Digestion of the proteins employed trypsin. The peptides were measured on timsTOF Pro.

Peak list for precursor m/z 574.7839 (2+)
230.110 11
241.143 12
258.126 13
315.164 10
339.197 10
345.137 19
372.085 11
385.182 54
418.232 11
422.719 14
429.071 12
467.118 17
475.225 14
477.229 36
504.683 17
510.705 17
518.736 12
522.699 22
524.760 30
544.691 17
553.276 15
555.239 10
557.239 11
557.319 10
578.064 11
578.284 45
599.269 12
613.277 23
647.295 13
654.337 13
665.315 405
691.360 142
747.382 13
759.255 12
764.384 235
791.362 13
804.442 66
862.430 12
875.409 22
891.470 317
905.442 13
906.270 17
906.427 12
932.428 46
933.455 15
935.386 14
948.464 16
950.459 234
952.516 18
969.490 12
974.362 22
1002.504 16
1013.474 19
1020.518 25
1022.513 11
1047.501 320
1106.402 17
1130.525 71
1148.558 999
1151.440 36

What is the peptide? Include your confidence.
TPWVSNSTTR
Probability correct: 99%

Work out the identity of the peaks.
{"y5": 578.284, "y6": 665.315, "y7": 764.384, "y8": 950.459, "y9": 1047.501, "b3": 385.182, "b5-H2O": 553.276, "precursor": 1148.558}